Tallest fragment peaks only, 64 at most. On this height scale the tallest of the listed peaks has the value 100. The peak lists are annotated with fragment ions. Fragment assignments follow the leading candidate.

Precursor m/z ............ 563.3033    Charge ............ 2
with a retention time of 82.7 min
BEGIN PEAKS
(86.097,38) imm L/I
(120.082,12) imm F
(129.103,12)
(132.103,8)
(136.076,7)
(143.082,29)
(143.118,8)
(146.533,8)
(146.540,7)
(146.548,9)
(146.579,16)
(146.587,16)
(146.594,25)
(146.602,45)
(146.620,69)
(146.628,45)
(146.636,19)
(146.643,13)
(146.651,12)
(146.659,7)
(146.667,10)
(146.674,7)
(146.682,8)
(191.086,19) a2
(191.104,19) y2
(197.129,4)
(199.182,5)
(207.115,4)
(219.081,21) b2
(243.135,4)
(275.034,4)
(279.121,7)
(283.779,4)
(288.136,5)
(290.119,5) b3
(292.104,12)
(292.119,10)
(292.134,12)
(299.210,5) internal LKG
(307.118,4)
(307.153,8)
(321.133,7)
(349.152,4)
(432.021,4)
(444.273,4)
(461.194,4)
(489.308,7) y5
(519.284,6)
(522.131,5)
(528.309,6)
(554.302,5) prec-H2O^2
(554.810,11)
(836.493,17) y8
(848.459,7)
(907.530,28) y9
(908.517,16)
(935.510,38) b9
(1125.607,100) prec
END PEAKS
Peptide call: SMASFLKGITA, high
Mods: none; Elemental formula: C50H84N12O15S; Calculated mass: 1124.5900 Da; Intensity explained: 37%; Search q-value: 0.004; Neutral mass: 1124.592 Da; Order taken from the database: S1-M2, S4-L6, K7-I9, T10-A11

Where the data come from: Sampled organism(s): Homo sapiens. Conditions of this sample: run type: fraction series; strain: SK-N-MC expressing HLA-A*02:01; material: cells; health: Ewing sarcoma; treatment: untreated; extract: HLA class I peptides (bb7.2 immunoprecipitation); fraction: 5. The workflow contained no protease digestion step. The data come from Orbitrap Fusion.